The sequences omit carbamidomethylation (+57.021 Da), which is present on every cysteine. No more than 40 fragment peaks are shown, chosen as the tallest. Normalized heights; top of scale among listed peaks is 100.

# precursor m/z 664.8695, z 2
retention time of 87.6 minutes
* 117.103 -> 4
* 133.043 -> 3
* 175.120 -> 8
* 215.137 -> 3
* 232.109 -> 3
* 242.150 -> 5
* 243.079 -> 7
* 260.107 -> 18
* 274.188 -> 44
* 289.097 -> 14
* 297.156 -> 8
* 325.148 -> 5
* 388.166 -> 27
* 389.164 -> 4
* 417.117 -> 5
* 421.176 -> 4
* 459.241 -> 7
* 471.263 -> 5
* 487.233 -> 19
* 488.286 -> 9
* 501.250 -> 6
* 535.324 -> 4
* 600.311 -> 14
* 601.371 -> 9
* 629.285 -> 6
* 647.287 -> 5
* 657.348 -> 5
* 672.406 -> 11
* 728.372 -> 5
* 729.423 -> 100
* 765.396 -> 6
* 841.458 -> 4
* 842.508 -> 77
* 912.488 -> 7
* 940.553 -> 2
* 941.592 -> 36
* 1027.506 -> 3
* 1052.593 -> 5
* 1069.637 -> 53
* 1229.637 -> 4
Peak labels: 133.04 -> C(cam) immonium, 175.12 -> y1, 232.11 -> a2, 242.15 -> internal IGA, 260.11 -> b2, 274.19 -> y2, 289.10 -> internal CQ, 388.17 -> b3, 459.24 -> a4, 471.26 -> y4-NH3, 487.23 -> b4, 488.29 -> y4, 501.25 -> internal CQVI, 535.32 -> y10(2+), 600.31 -> b5, 601.37 -> y5, 657.35 -> b6, 672.41 -> y6, 728.37 -> b7, 729.42 -> y7, 841.46 -> b8, 842.51 -> y8, 941.59 -> y9, 1052.59 -> y10-NH3, 1069.64 -> y10
Peptide call: VCQVIGAIVDVR
Estimated probability: 0.99
Runners-up: none found
Modified residues: only the fixed ones; Mass error: -2.8 ppm; Share of listed intensity explained: 87%; Backbone bonds with an ion: 9 of 11; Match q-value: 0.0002

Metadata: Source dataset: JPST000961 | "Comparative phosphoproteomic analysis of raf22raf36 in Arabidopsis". Sample source (organism): Arabidopsis thaliana. Digest: trypsin. The peptides were measured on TripleTOF 5600.